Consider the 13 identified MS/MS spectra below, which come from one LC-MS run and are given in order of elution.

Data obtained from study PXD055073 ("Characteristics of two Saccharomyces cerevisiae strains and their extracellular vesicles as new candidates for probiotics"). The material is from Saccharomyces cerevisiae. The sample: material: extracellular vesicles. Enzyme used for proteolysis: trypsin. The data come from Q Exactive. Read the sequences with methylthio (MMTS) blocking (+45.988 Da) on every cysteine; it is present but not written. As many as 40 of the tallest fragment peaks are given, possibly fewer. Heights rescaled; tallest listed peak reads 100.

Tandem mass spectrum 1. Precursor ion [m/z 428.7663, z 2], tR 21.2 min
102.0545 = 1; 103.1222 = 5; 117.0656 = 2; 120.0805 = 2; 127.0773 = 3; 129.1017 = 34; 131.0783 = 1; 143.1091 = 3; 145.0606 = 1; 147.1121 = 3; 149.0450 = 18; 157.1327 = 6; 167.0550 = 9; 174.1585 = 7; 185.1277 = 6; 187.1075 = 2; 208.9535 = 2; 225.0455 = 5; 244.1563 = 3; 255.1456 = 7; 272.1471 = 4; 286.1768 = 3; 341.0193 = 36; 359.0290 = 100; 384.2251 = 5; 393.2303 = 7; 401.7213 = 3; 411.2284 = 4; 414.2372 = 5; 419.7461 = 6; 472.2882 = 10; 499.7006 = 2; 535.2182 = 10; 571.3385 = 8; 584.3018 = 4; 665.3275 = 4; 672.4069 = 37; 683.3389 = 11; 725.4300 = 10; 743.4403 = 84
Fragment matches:
ion	m/z
y1	147.1121
y6	672.4069
y7	743.4403
b2	185.1277
b4	384.2251
y1-H2O	129.1017
a2	157.1327
Suggested sequence: IAQAVLNK
Confidence: 90%
From protein: Glycerol-3-phosphate O-acyltransferase 1 (SCT1, P32784); Residues whose order the peaks leave open: Q3-A4, V5-N7

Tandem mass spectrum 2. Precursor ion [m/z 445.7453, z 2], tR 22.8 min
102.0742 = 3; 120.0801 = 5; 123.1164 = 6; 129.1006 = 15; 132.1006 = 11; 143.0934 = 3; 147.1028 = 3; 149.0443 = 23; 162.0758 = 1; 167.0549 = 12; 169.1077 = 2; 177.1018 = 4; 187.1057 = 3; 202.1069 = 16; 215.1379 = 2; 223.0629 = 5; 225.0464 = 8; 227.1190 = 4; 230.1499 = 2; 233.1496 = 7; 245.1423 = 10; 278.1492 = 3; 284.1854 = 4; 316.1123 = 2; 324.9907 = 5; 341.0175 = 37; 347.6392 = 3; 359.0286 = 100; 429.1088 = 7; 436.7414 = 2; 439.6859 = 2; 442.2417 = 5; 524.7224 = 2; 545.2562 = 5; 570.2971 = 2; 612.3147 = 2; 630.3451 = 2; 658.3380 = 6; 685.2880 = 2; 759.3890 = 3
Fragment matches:
ion	m/z
y1	132.1006
y2	233.1496
b2	230.1499
b5	545.2562
b6	658.3380
b7	759.3890
y2-H2O	215.1379
a6	630.3451
precursor-H2O²⁺	436.7414
Suggested sequence: TKGEELTL
Confidence: 90%
From protein: Argininosuccinate synthase (ARG1, P22768); Residues whose order the peaks leave open: T1-K2, G3-E5

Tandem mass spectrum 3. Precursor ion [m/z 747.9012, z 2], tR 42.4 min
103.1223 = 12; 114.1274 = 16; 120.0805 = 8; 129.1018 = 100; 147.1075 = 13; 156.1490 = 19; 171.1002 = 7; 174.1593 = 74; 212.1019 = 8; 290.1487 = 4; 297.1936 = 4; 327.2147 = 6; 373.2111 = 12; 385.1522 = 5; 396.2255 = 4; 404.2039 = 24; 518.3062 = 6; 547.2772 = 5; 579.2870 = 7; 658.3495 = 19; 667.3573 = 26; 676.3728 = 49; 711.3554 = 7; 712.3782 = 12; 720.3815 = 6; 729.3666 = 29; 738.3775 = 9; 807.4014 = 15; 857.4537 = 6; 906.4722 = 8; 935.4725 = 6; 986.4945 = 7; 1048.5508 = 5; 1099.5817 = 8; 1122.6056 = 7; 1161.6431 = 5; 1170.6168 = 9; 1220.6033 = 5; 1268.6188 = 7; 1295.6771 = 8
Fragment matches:
ion	m/z
y3	373.2111
y7	857.4537
y8	986.4945
y9	1099.5817
y10	1170.6168
b3	212.1019
b5	396.2255
b11	1122.6056
y1-H2O	129.1018
imm F	120.0805
Suggested sequence: GGPLAIEHSIFPEK
Confidence: 90%
From protein: Imidazoleglycerol-phosphate dehydratase (HIS3, P06633); Residues whose order the peaks leave open: G1-P3, H8-F11, P12-K14

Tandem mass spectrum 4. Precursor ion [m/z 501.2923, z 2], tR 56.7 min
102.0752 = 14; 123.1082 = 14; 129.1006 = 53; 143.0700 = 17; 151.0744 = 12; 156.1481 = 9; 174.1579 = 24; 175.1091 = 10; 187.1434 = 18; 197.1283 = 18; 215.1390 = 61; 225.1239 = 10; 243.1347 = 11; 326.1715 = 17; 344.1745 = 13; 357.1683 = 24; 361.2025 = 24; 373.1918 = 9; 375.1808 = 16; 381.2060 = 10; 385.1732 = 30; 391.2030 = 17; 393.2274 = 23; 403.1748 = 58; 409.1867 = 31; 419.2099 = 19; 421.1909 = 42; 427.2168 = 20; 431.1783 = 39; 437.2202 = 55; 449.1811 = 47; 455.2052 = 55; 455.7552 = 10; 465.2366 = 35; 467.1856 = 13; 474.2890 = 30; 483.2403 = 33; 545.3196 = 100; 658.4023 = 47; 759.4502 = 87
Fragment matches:
ion	m/z
y2	361.2025
y3	474.2890
y4	545.3196
y5	658.4023
y6	759.4502
b2	243.1347
y2-NH3	344.1745
b2-H2O	225.1239
b3-H2O	326.1715
a2	215.1390
Suggested sequence: ELTLAIWR
Confidence: 99%
From protein: Glucan 1,3-beta-glucosidase 2 (EXG2, P52911); Residues whose order the peaks leave open: E1-L2, W7-R8

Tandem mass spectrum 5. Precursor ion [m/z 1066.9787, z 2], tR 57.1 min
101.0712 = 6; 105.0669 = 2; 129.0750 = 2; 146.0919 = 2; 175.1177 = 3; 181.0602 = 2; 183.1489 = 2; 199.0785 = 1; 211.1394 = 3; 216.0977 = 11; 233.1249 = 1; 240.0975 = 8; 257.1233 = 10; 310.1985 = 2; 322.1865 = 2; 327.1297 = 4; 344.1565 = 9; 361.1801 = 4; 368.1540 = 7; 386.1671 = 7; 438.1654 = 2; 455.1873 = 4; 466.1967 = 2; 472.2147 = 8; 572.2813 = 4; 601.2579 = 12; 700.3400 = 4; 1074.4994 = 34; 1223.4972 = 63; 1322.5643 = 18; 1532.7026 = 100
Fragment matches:
ion	m/z
y1	175.1177
y2	322.1865
y4	572.2813
y5	700.3400
y8	1074.4994
y9	1223.4972
y10	1322.5643
y12	1532.7026
b2	216.0977
b3	344.1565
b4	472.2147
b5	601.2579
b3-NH3	327.1297
b4-NH3	455.1873
int(QQ)	257.1233
int(QQE-H2O)	368.1540
int(QQE)	386.1671
imm Q	101.0712
Suggested sequence: SQQQEPLVCPNYQSYFR
Confidence: 99%
Residues whose order the peaks leave open: S1-Q2, P6-L7, P10-Y12, S14-Y15

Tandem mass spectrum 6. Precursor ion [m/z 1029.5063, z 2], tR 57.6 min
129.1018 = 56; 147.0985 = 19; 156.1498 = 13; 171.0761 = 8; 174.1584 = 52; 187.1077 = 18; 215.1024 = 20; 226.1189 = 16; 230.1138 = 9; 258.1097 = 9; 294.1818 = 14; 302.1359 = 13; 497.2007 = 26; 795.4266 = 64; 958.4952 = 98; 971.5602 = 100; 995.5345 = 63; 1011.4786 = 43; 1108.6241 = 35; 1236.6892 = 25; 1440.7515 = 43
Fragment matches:
ion	m/z
y2	294.1818
y7	795.4266
y9	995.5345
y10	1108.6241
y11	1236.6892
y13	1440.7515
b2	215.1024
b3	302.1359
y1-H2O	129.1018
a2	187.1077
Suggested sequence: DVSSTQGM(ox)QLTVATSELFK
Confidence: 90%
From protein: Diphosphomevalonate decarboxylase (MVD1, P32377); Residues whose order the peaks leave open: D1-V2, S4-Q6, G7-M8, T11-V12, A13-L17, F18-K19

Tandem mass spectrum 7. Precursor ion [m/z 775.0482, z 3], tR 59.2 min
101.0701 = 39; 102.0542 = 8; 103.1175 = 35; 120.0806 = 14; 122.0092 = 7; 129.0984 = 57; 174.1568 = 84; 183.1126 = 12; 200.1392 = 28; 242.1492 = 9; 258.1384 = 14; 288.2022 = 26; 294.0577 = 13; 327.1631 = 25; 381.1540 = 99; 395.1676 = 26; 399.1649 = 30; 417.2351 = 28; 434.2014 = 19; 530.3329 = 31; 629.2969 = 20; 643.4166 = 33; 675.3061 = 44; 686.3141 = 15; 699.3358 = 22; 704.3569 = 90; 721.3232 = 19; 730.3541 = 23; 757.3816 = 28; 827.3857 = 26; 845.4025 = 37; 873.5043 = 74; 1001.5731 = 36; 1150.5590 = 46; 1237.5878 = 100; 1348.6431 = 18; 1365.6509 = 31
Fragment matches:
ion	m/z
y2	288.2022
y4	530.3329
y5	643.4166
y7	873.5043
y8	1001.5731
y9	1150.5590
y10	1237.5878
y11	1365.6509
b8	845.4025
y11-NH3	1348.6431
b7-H2O	699.3358
b8-H2O	827.3857
a1	101.0701
a2	200.1392
int(QL)	242.1492
imm E	102.0542
Suggested sequence: QVVSSSEQLQSCQTEIIELR
Confidence: 90%
Residues whose order the peaks leave open: Q1-Q8, T14-E15, I17-E18, L19-R20

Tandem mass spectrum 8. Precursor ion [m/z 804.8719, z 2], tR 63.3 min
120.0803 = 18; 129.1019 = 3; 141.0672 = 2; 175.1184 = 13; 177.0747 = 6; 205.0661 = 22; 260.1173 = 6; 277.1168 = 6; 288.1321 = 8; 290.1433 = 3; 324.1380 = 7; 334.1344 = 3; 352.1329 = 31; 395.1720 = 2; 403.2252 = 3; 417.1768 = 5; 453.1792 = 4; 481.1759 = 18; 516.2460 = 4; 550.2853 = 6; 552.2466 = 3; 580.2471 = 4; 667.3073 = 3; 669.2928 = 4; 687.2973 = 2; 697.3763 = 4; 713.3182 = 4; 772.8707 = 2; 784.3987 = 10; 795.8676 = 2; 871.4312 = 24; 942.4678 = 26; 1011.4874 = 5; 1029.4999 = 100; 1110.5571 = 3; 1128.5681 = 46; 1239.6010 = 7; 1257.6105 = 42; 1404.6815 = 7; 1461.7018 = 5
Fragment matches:
ion	m/z
y1	175.1184
y2	290.1433
y6	784.3987
y7	871.4312
y8	942.4678
y9	1029.4999
y10	1128.5681
y11	1257.6105
y12	1404.6815
y13	1461.7018
b2	205.0661
b3	352.1329
b4	481.1759
b5	580.2471
y9-H2O	1011.4874
y10-H2O	1110.5571
y11-H2O	1239.6010
b2-CH4SO	141.0672
b3-CH4SO	288.1321
b4-CH4SO	417.1768
b5-CH4SO	516.2460
a3	324.1380
a4	453.1792
a5	552.2466
precursor-CH4SO²⁺	772.8707
precursor-H2O²⁺	795.8676
int(FE)	277.1168
imm F	120.0803
Suggested sequence: M(ox)GFEVSASSFFLDR
Confidence: 99%
From protein: Invertase 2 (SUC2, P00724); Residues whose order the peaks leave open: S9-L12

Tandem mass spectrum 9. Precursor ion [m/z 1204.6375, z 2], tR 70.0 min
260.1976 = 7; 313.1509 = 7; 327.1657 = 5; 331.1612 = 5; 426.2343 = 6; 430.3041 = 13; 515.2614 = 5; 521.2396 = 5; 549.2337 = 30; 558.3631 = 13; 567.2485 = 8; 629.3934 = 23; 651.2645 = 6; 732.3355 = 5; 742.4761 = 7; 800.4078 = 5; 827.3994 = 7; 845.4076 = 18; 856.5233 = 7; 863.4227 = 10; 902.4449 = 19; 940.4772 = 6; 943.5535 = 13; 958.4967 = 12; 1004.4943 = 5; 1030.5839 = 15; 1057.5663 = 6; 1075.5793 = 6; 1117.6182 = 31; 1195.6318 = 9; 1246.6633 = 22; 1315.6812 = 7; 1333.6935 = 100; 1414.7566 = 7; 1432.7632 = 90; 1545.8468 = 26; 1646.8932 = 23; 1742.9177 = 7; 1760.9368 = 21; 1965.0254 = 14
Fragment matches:
ion	m/z
y2	260.1976
y4	430.3041
y5	558.3631
y6	629.3934
y7	742.4761
y8	856.5233
y9	943.5535
y10	1030.5839
y11	1117.6182
y12	1246.6633
y13	1333.6935
y14	1432.7632
y15	1545.8468
y16	1646.8932
y17	1760.9368
y19	1965.0254
b9	863.4227
b11	1075.5793
y13-H2O	1315.6812
y14-H2O	1414.7566
y17-H2O	1742.9177
b4-H2O	327.1657
b5-H2O	426.2343
b9-H2O	845.4076
b10-H2O	958.4967
b11-H2O	1057.5663
precursor-H2O²⁺	1195.6318
int(GSSV)	331.1612
Suggested sequence: IGSSVGFNTIVSESSSNLAQGILK
Confidence: 99%
From protein: Glucan endo-1,3-beta-D-glucosidase 1 (DSE4, P53753); Residues whose order the peaks leave open: I1-V5, G6-F7, G21-I22, L23-K24

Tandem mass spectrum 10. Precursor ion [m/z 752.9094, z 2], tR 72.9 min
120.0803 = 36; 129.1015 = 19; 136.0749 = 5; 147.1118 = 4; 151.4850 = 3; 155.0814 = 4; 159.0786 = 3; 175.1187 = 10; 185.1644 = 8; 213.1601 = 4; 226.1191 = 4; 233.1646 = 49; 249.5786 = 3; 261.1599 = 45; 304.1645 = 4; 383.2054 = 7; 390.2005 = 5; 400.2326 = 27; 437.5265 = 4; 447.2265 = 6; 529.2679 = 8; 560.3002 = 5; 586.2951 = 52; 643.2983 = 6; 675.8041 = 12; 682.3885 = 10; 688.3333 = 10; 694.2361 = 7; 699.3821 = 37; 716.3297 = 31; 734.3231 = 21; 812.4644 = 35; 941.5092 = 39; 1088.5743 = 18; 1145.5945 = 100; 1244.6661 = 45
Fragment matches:
ion	m/z
y1	175.1187
y3	400.2326
y4	529.2679
y5	586.2951
y6	699.3821
y7	812.4644
y8	941.5092
y9	1088.5743
y10	1145.5945
y11	1244.6661
b2	261.1599
y3-NH3	383.2054
a2	233.1646
int(LV-CO)	185.1644
int(LV)	213.1601
int(PQ)	226.1191
int(VGF)	304.1645
int(FEL)	390.2005
int(GFEL)	447.2265
imm F	120.0803
Suggested sequence: FLVGFELLGEPQR
Confidence: 99%
From protein: Galactose-1-phosphate uridylyltransferase (GAL7, P08431); Residues whose order the peaks leave open: F1-L2, P11-Q12

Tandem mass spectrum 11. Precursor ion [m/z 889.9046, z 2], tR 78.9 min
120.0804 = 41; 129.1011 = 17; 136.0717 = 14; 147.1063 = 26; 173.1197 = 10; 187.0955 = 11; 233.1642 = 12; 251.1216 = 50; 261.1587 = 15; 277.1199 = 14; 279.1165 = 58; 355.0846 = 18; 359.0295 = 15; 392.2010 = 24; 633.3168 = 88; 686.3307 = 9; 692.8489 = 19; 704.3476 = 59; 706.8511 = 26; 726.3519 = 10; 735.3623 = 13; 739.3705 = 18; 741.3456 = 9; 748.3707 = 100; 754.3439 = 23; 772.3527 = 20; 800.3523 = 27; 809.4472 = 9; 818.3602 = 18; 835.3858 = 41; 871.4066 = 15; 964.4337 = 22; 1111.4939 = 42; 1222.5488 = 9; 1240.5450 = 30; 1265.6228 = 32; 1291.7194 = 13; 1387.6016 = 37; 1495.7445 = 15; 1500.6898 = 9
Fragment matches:
ion	m/z
y6	704.3476
y7	835.3858
y8	964.4337
y9	1111.4939
y10	1240.5450
y11	1387.6016
y12	1500.6898
b2	279.1165
b3	392.2010
y1-H2O	129.1011
y6-H2O	686.3307
y7-NH3	818.3602
y10-H2O	1222.5488
a2	251.1216
int(FL-CO)	233.1642
int(FL)	261.1587
int(FE)	277.1199
imm F	120.0804
Suggested sequence: MFLFEFEMPTETEK
Confidence: 99%
From protein: Probable circularly permuted 1,3-beta-glucanase YJL171C (TOH1, P46992); Residues whose order the peaks leave open: M1-F2, P9-K14

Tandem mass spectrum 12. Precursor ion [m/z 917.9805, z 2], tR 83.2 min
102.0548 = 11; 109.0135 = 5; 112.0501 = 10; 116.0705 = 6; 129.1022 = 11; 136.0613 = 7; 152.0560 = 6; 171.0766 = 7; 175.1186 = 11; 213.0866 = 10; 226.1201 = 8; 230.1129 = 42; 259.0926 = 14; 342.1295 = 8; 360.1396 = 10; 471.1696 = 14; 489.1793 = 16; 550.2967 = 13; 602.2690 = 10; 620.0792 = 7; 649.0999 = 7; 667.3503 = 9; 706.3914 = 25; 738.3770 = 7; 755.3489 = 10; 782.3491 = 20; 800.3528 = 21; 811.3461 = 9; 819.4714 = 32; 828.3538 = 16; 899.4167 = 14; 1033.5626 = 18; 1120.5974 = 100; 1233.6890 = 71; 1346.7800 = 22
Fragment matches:
ion	m/z
y1	175.1186
y4	550.2967
y6	706.3914
y7	819.4714
y9	1033.5626
y10	1120.5974
y11	1233.6890
y12	1346.7800
b3	360.1396
b4	489.1793
b5	602.2690
b2-H2O	213.0866
b3-H2O	342.1295
b4-H2O	471.1696
b8-H2O	899.4167
a1	102.0548
int(EE)	259.0926
Suggested sequence: ETEELISDVLGVEVFR
Confidence: 90%
From protein: Eukaryotic translation initiation factor 6 (TIF6, Q12522); Residues whose order the peaks leave open: E1-E3, D8-V9, G11-V12, E13-F15

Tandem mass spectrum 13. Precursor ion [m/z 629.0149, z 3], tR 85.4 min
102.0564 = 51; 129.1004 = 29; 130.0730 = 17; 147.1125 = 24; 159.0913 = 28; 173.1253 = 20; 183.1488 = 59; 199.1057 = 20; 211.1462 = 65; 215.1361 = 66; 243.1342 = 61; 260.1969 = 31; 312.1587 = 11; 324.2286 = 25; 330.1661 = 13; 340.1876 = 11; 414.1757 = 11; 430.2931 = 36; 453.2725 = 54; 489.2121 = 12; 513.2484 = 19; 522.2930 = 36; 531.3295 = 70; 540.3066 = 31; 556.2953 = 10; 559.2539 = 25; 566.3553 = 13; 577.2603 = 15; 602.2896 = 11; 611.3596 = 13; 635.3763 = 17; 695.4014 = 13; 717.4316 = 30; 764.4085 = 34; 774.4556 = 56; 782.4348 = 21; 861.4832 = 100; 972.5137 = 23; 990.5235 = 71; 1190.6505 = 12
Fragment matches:
ion	m/z
y1	147.1125
y2	260.1969
y6	717.4316
y7	774.4556
y8	861.4832
y9	990.5235
y11	1190.6505
b2	243.1342
b3	340.1876
b4	453.2725
b5	566.3553
b6	695.4014
b7	782.4348
y9-H2O	972.5137
b7-H2O	764.4085
a2	215.1361
int(PI-CO)	183.1488
int(PI)	211.1462
int(IES-H2O)	312.1587
int(PII)	324.2286
int(IES)	330.1661
int(PIIES)	540.3066
imm E	102.0564
imm W	159.0913
Suggested sequence: IEPIIESIESGWTGILK
Confidence: 99%
From protein: Glucan endo-1,3-beta-D-glucosidase 1 (DSE4, P53753); Residues whose order the peaks leave open: I1-E2, W12-I15